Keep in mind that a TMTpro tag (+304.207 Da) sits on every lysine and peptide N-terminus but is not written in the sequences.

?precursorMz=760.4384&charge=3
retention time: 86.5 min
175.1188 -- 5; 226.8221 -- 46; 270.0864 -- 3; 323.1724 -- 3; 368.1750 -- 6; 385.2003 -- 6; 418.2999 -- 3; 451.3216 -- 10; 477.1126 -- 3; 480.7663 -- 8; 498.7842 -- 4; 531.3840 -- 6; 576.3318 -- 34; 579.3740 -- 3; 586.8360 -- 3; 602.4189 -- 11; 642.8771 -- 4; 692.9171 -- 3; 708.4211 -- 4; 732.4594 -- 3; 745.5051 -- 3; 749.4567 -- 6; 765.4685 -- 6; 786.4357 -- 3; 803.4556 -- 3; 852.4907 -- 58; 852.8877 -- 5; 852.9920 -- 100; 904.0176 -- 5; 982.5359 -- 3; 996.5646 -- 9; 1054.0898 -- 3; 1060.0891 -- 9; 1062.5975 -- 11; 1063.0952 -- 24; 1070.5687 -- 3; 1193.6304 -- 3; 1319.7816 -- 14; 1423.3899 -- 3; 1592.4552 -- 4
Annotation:
- y(1) +R, 175.1188
- y(8), 996.5646
- y(8)++, 498.7842
- y(11) +PLL, 1319.7816
- y(14)++ +PMR, 852.4907
- b(3) +GVD, 576.3318
- b(6)++ +PMR, 480.7663
- b(12)++, 803.4556
- int. PPQ, 323.1724
- int. PMR, 385.2003
- int. PMRPLL, 708.4211
- y(14)++ isotope, 852.9920
Proposed sequence: GVDPMRPLLPPQSLWLR (prob. 90%)
Modified residues: only the fixed ones; Molecular formula: C99[13C]7H172N26[15N]2O25S; Mass error: -0.5 ppm; Bonds covered: 5 of 16; Precursor neutral mass: 2278.293 Da; Order not fixed by the main ion series: G1-D3, P4-R6, P7-L9, P10-Q12, S13-L16

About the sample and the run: Cleaved with trypsin. Note that the instrument was Orbitrap Fusion Lumos.